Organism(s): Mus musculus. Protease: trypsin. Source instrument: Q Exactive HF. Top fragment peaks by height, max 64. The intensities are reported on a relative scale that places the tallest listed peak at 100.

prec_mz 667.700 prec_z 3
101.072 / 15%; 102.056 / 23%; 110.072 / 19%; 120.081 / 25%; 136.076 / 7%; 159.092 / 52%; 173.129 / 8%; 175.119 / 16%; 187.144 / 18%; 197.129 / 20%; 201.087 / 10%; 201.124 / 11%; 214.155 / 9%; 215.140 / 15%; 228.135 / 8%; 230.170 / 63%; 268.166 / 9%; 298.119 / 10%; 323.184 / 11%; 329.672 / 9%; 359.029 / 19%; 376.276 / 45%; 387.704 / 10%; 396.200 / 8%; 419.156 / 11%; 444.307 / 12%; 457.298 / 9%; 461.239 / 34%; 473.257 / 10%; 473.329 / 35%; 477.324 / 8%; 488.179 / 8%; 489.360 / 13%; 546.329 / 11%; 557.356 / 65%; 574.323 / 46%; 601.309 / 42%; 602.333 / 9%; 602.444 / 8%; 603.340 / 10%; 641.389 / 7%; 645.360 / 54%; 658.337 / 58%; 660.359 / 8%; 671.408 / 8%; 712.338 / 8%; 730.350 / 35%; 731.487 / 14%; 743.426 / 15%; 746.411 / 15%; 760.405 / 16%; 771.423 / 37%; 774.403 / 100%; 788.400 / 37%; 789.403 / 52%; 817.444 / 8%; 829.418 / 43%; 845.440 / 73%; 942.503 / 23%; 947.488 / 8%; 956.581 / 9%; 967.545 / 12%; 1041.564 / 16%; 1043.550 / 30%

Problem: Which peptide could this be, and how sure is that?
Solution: [TMT6plex]-AC[Carbamidomethyl]LAEAITLVESTHTR
Reliability: fairly high
Other possibilities: none found

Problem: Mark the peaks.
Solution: [(175.119, "y1"), (601.309, "y5"), (730.350, "y6"), (829.418, "y7"), (942.503, "y8"), (1043.550, "y9"), (461.239, "b2"), (574.323, "b3"), (645.360, "b4"), (774.403, "b5"), (845.440, "b6"), (396.200, "y3-NH3"), (712.338, "y6-H2O"), (1041.564, "b8-H2O"), (546.329, "a3"), (746.411, "a5"), (817.444, "a6"), (102.056, "E immonium"), (110.072, "H immonium"), (230.170, "tag ion")]

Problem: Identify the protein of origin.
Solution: Methylmalonic aciduria type A homolog, mitochondrial (Mmaa, Q8C7H1), residues 96 to 111.